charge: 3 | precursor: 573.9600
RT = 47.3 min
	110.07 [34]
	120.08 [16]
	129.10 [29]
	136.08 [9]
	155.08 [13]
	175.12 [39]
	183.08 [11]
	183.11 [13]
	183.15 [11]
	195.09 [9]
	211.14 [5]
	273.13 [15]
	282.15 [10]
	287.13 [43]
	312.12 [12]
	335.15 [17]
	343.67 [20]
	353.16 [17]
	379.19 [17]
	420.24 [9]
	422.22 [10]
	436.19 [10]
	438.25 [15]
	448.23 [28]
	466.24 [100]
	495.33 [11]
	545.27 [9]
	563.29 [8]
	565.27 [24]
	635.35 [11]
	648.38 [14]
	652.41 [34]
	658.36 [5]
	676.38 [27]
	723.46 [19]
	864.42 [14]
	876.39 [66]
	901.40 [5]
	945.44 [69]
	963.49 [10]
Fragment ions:
y1 +R: 175.12
y5: 635.35
y7 +ND: 864.42
y8 +V: 963.49
b4: 436.19
b5^2 +H: 287.13
b6^2 +L: 343.67
b7^2 +A: 379.19
immonium H: 110.07
immonium F: 120.08
Call: RGEAHLAVNDFELAR, carrying a sodium ion in place of a proton (+21.982 Da) at an undetermined site (90%)
Precursor neutral mass: 1718.858 Da

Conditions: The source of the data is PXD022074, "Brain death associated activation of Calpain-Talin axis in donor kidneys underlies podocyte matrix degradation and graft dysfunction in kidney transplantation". Taxon: Homo sapiens. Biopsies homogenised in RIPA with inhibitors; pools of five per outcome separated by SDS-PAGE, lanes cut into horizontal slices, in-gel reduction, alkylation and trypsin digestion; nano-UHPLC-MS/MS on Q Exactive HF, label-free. Sample conditions: run type: fraction series; material: kidney cortex biopsy, pooled; fraction: gel slice 13. The protein sample was treated with trypsin for digestion. The data come from Q Exactive HF.